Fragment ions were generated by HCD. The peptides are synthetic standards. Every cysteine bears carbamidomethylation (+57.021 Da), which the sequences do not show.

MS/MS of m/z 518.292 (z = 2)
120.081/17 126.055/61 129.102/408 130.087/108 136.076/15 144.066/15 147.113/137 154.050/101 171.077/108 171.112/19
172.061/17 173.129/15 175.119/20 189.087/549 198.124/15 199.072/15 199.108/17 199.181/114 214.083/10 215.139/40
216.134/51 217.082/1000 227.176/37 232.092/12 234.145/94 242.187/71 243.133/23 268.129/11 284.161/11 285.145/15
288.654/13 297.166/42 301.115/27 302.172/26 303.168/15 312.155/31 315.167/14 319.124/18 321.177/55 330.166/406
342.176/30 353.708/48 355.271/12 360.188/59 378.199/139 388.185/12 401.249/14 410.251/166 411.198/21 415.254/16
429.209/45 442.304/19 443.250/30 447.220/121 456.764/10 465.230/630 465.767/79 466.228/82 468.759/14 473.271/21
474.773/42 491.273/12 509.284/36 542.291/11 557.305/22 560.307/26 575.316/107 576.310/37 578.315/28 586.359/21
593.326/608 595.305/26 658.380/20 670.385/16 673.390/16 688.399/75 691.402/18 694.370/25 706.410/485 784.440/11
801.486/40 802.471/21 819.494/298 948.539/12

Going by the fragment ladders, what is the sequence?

Precursor m/z 518.292 at 2+ works out to 1034.569 Da neutral mass.

y series, C-terminal residue first, counted from water plus a proton (19.018):
y1 147.113: +128.095 = K
y2 234.145: +87.032 = S
y3 321.177: +87.032 = S
y4 378.199: +57.022 = G
y5 465.230: +87.031 = S
y6 593.326: +128.096 = K
y7 706.410: +113.084 = L/I
y8 819.494: +113.084 = L/I
y9 948.539: +129.045 = E
Beyond the last y ion, up to the whole peptide (MH+): 87.04 = S

Take a proton (1.007) as the start and read the b series from the N-terminus:
b2 217.082: +216.075 = a gap that fits D + T, or E + S (order open)
b3 330.166: +113.084 = L/I
b4 443.250: +113.084 = L/I
b6 658.380: +215.130 = a gap that fits K + S (order open)

The match is the peptide SELLKSGSSK. Its calculated mass is 1034.561 Da. Telling L from I takes more than these masses.

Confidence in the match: good, 90%
Peak assignments:
129.102: y1-H2O
130.087: y1-NH3
147.113: y1
189.087: a2
199.072: b2-H2O
199.181: internal-LL-CO
214.083: internal-SGS-H2O
215.139: internal-EL-CO
216.134: y2-H2O
217.082: b2
227.176: internal-LL
232.092: internal-SGS
234.145: y2
242.187: internal-LK
243.133: internal-EL
288.654: y6-NH3 2+
297.166: y6 2+
302.172: a3
303.168: y3-H2O
312.155: b3-H2O
319.124: internal-SGSS
321.177: y3
330.166: b3
353.708: y7 2+
355.271: internal-LLK
360.188: y4-H2O
378.199: y4
401.249: y8-H2O 2+
410.251: y8 2+
415.254: a4
442.304: internal-LLKS
443.250: b4
447.220: y5-H2O
465.230: y5
465.767: y9-H2O 2+
474.773: y9 2+
509.284: parent-H2O 2+
575.316: y6-H2O
593.326: y6
658.380: b6
688.399: y7-H2O
706.410: y7
801.486: y8-H2O
802.471: y8-NH3
819.494: y8
948.539: y9